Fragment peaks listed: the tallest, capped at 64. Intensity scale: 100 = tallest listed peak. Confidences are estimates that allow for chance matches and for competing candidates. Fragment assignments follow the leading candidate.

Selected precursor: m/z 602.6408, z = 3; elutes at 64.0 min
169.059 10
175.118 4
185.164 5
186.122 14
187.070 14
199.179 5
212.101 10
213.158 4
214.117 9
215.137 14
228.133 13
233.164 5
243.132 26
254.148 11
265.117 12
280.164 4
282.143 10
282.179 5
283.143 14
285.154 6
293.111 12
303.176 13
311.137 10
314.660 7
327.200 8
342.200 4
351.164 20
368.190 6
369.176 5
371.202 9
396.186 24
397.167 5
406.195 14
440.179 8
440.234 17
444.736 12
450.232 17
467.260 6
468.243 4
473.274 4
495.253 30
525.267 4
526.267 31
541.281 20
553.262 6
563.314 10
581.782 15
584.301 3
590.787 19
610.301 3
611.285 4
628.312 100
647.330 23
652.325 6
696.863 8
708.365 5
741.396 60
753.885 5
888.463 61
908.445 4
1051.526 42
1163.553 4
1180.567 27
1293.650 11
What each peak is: 175.118 -> y1, 303.176 -> y3, 440.234 -> y4, 541.281 -> y5, 628.312 -> y6, 314.660 -> y6++, 741.396 -> y7, 371.202 -> y7++, 888.463 -> y8, 444.736 -> y8++, 1051.526 -> y9, 526.267 -> y9++, 1180.567 -> y10, 590.787 -> y10++, 1293.650 -> y11, 647.330 -> y11++, 696.863 -> y12++, 753.885 -> y13++, 187.070 -> b2, 610.301 -> y6-H2O, 611.285 -> y6-NH3, 581.782 -> y10-H2O++, 169.059 -> b2-H2O, 282.143 -> b3-H2O, 396.186 -> b4-H2O, 397.167 -> b4-NH3, 495.253 -> b5-H2O, 185.164 -> int. VL-CO, 186.122 -> int. NV-CO, 213.158 -> int. VL, 214.117 -> int. NV, 215.137 -> int. LQ[Deamidated]-CO, 228.133 -> int. LN, 243.132 -> int. LQ[Deamidated], 265.117 -> int. Q[Deamidated]Y-CO, 283.143 -> int. YF-CO, 285.154 -> int. GLN, 293.111 -> int. Q[Deamidated]Y, 311.137 -> int. YF, 327.200 -> int. LNV, 342.200 -> int. VLQ[Deamidated], 406.195 -> int. LQ[Deamidated]Y, 440.179 -> int. Q[Deamidated]YF, 553.262 -> int. LQ[Deamidated]YF
Interpretation: EGLNVLQ[Deamidated]YFISTHGAR
Estimated probability: 99%
Close rivals: none in contention
Chemical formula: C81H124N22O25 | Mass error: -5.7 ppm | Share of listed intensity explained: 85% | Cleavages seen: 13 of 15 | Stretches of unproven order: E1-G2, G14-A15

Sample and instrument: The protease used was trypsin. The measurements used Orbitrap Fusion Lumos as the mass spectrometer and HCD for fragmentation.